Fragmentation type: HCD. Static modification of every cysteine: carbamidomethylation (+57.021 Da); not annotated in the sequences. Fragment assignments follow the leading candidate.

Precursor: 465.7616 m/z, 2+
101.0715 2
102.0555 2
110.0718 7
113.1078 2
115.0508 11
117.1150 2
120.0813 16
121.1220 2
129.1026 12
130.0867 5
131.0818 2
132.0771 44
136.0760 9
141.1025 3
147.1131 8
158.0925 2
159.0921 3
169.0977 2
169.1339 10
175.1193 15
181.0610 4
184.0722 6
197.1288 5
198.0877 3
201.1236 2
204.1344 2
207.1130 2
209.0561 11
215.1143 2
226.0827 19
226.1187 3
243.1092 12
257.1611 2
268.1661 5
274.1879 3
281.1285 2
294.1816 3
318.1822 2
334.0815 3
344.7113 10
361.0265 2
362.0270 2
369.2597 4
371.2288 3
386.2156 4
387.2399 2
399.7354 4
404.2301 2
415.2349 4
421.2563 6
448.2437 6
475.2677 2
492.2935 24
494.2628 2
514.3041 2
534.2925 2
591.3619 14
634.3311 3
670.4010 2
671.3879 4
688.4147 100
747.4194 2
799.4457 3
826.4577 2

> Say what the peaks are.
175.1193 -> y_1 +R, 274.1879 -> y_2 +V, 421.2563 -> y_3 +F, 492.2935 -> y_4 +A, 591.3619 -> y_5 +V, 688.4147 -> y_6 +P, 344.7113 -> y_6^2, 243.1092 -> b_2 +NQ, 158.0925 -> y_1-NH3, 257.1611 -> y_2-NH3, 404.2301 -> y_3-NH3, 475.2677 -> y_4-NH3, 671.3879 -> y_6-NH3, 799.4457 -> y_7-NH3, 226.0827 -> b_2-NH3, 215.1143 -> a_2, 169.1339 -> int PV-CO, 197.1288 -> int PV, 226.1187 -> int QP, 268.1661 -> int PVA, 318.1822 -> int VAF, 415.2349 -> int PVAF, 514.3041 -> int PVAFV, 101.0715 -> immonium Q, 120.0813 -> immonium F

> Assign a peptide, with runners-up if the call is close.
- NQPVAFVR (confident)